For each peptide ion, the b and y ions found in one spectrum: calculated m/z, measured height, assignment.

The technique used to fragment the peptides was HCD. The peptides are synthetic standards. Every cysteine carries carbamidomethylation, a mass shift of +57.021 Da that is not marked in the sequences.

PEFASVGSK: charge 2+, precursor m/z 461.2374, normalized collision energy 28
* 147.113=8 y1
* 227.103=69 b2
* 234.145=6 y2
* 291.166=15 y3
* 348.190=1 y7++
* 374.171=13 b3
* 390.235=6 y4
* 445.208=5 b4
* 477.267=16 y5
* 532.240=2 b5
* 548.304=25 y6
* 631.309=1 b6
* 688.330=1 b7
* 695.372=100 y7
* 824.415=53 y8

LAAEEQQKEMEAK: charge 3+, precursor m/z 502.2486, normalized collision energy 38
* 147.113=66 y1
* 185.128=66 b2
* 218.150=100 y2
* 256.166=4 b3
* 347.193=15 y3
* 432.218=1 y7++
* 478.233=34 y4
* 496.247=7 y8++
* 514.251=3 b5
* 514.256=3 b9++
* 560.769=15 y9++
* 607.276=43 y5
* 625.290=29 y10++
* 644.298=2 b11++
* 660.809=22 y11++
* 696.327=15 y12++
* 735.371=31 y6
* 863.429=19 y7
* 991.488=11 y8
* 1120.530=13 y9
* 1249.573=4 y10

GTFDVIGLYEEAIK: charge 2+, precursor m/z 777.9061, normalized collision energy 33
* 147.113=17 y1
* 159.076=27 b2
* 260.197=13 y2
* 306.145=5 b3
* 331.234=24 y3
* 421.172=63 b4
* 460.277=24 y4
* 518.290=2 y9++
* 520.240=39 b5
* 589.319=18 y5
* 633.324=4 b6
* 690.346=2 b7
* 749.395=1 y13++
* 752.383=31 y6
* 803.430=1 b8
* 865.467=14 y7
* 922.488=100 y8
* 1035.572=71 y9
* 1134.641=13 y10
* 1249.667=12 y11
* 1396.736=2 y12

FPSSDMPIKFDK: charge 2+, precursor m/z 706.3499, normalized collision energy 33
* 147.113=19 y1
* 245.128=30 b2
* 262.140=26 y2
* 332.160=11 b3
* 374.224=2 y6++
* 409.208=38 y3
* 419.193=2 b4
* 439.744=2 y7++
* 502.250=2 b9++
* 534.219=12 b5
* 537.303=32 y4
* 540.773=5 y9++
* 575.784=3 b10++
* 584.289=13 y10++
* 632.816=100 y11++
* 650.387=5 y5
* 665.260=8 b6
* 747.440=69 y6
* 875.397=5 b8
* 878.480=35 y7
* 993.507=15 y8
* 1003.492=8 b9
* 1080.539=29 y9
* 1150.560=7 b10
* 1167.571=74 y10
* 1264.624=11 y11
* 1265.587=11 b11

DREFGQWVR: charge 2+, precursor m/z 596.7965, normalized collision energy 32
* 175.119=34 y1
* 272.135=3 b2
* 274.187=4 y2
* 401.178=3 b3
* 460.206=2 b7++
* 460.267=5 y3
* 509.741=1 b8++
* 539.283=100 y8++
* 548.246=2 b4
* 605.268=2 b5
* 645.347=13 y5
* 733.326=16 b6
* 792.415=16 y6
* 919.406=14 b7
* 921.458=16 y7
* 1018.474=10 b8

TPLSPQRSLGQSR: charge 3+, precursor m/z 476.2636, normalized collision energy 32
* 175.119=6 y1
* 199.108=8 b2
* 262.151=1 y2
* 312.192=3 b3
* 399.224=2 b4
* 447.231=4 y4
* 466.257=2 y8++
* 514.783=48 y9++
* 558.299=99 y10++
* 560.315=2 y5
* 614.841=100 y11++
* 624.335=2 b6
* 647.347=3 y6
* 663.368=28 y12++